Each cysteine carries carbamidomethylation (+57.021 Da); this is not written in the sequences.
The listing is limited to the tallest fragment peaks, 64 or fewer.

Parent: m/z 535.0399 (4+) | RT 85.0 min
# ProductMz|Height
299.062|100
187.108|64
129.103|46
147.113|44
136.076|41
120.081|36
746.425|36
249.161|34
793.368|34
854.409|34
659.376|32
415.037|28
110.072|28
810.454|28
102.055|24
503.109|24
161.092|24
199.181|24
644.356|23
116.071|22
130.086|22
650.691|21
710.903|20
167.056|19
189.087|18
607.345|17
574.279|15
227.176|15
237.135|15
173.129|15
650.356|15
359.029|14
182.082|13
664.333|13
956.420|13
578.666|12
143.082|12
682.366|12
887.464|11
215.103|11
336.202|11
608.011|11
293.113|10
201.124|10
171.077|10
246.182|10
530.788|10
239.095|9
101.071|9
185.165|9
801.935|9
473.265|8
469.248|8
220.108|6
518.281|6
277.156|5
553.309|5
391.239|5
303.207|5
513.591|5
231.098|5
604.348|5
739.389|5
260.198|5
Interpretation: STESLQANVQRLKEYRSK
Posterior probability: 90%
Next best: n/a
Formula: C90H153N29O31 | Precursor mass error: +0.8 ppm | Share of listed intensity explained: 35% | Residues the ladder does not order: S1-T2, S4-Q6, N8-V9, Q10-L12, K13-E14, Y15-S17
Matched peaks: [(101.071, "immonium Q"), (102.055, "immonium E"), (129.103, "y1-H2O"), (130.086, "y1-NH3"), (136.076, "immonium Y"), (147.113, "y1"), (161.092, "a2"), (171.077, "b2-H2O"), (189.087, "b2"), (277.156, "y4++"), (530.788, "precursor-NH3++++"), (553.309, "y4"), (604.348, "y9++"), (607.345, "y15+++"), (650.356, "y16+++"), (650.691, "y16+++ isotope"), (664.333, "y5-H2O"), (710.903, "y11++"), (746.425, "y12++"), (801.935, "y13-NH3++"), (810.454, "y6")]

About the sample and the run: The material is from Homo sapiens. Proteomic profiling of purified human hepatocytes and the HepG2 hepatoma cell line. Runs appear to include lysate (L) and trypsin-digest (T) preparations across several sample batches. Sample conditions: method: Q Exactive, LC-MS/MS. For digestion, trypsin was used. Fragment ions were generated by HCD.